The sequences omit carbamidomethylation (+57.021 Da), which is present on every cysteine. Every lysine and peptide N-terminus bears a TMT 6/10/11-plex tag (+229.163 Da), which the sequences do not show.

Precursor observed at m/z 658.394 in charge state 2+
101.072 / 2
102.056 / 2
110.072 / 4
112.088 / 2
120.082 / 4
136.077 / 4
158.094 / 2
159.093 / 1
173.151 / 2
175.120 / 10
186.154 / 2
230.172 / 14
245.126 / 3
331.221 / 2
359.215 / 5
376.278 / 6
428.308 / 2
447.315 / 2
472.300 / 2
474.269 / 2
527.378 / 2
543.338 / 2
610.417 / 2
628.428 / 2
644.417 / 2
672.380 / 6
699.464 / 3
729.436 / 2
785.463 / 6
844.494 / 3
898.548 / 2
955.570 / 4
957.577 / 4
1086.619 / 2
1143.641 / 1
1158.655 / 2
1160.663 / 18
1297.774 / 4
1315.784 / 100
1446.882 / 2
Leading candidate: ELAELLGVSR
P(correct): 99%
Runners-up: none found
Elemental formula: C55[13C]4H103N14[15N]O18 | Monoisotopic mass: 1314.7710 Da | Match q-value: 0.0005 | Residues whose order the peaks leave open: V8-S9
Annotation:
  175.120 y1
  644.417 y6
  844.494 y8
  957.577 y9
  359.215 b1
  472.300 b2
  543.338 b3
  672.380 b4
  785.463 b5
  898.548 b6
  955.570 b7
  158.094 y1-17
  245.126 y2-17
  331.221 a1
  1315.784 prec
  102.056 E immonium
  112.088 R-17 immonium
  230.172 intact tag

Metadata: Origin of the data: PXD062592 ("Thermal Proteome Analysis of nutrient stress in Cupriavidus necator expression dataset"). Material from Cupriavidus necator H16 was analysed. Experimental condition: strain: H16; material: cells. The digesting enzyme was trypsin. What were the spectra measured on? Q Exactive. Where isotope peaks gave a fragment's charge, it was converted to its singly charged m/z.